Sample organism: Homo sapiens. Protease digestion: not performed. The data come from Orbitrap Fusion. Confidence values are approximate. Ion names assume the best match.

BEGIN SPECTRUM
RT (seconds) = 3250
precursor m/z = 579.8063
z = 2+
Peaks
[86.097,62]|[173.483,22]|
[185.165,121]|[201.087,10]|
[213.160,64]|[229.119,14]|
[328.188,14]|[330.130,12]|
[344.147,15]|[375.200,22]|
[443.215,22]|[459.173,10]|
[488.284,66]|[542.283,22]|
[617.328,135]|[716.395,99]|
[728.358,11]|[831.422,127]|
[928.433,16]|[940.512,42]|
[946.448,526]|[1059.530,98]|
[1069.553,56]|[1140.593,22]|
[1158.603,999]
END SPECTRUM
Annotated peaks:
  375.200 y3 +REA
  488.284 y4 +L
  617.328 y5 +E
  716.395 y6 +V
  831.422 y7 +D
  946.448 y8 +D
  1059.530 y9 +L
  213.160 b2 +VL
  328.188 b3 +D
  443.215 b4 +D
  542.283 b5 +V
  940.512 b8 +ELR
  1069.553 b9 +E
  201.087 y2-H2O
  928.433 y8-H2O
  185.165 a2
  1158.603 precursor
  229.119 int. LD
  330.130 int. DDV
  344.147 int. LDD
  459.173 int. DDVE
  86.097 immonium L/I
Peptide: VLDDVELREA
Posterior probability: 0.99
Mods: none | Chemical formula: C49H83N13O19 | Calculated monoisotopic mass: 1157.5928 Da | Mass error: +4.5 ppm | From protein: DNA replication licensing factor MCM3 (MCM3, P25205) | Protein positions: 6-15 | Measured neutral mass: 1157.598 Da | Order not shown by the fragments: none